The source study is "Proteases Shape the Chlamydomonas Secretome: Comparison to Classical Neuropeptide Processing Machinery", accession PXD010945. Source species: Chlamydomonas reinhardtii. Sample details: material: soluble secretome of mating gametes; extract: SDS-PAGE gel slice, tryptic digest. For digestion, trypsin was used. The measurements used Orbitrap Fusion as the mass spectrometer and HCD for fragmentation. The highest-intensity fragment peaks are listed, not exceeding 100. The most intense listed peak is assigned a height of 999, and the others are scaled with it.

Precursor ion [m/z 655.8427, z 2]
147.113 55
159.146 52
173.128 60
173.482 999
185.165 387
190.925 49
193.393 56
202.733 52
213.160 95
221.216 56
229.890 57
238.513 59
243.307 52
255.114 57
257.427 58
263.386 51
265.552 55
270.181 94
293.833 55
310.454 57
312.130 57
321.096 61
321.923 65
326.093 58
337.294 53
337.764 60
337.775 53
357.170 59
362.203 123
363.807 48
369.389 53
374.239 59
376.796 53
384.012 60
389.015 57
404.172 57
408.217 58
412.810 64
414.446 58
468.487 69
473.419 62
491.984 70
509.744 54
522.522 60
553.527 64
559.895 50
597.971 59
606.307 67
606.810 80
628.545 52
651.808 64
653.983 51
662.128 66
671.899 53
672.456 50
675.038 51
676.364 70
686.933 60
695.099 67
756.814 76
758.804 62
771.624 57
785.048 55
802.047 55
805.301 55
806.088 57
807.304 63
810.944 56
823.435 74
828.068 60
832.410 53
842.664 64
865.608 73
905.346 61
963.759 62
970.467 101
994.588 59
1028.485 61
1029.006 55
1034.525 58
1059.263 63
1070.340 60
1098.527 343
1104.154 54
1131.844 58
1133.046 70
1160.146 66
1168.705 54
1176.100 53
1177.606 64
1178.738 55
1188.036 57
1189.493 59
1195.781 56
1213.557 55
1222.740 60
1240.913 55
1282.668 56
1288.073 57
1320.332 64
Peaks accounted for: 185.165: a2+, 1098.527: y10+, 362.203: y3+, 970.467: y8+, 213.160: b2+, 270.181: b3+, 606.810: y11++ iso1, 823.435: y7+, 676.364: y6+, 606.307: y11++, 1034.525: y10-CH4SO+, 147.113: y1+, 832.410: b8-H2O+
Proposed sequence: VIGAM(ox)FNTVSQK
Confidence: secure, 99%
Also possible: -
Modified residues: oxidation on M5 | Formula: C57H95N15O18S | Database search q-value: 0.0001 | Species: Chlamydomonas reinhardtii | Measured neutral mass: 1309.671 Da | Residues whose order the peaks leave open: N7-V9, S10-Q11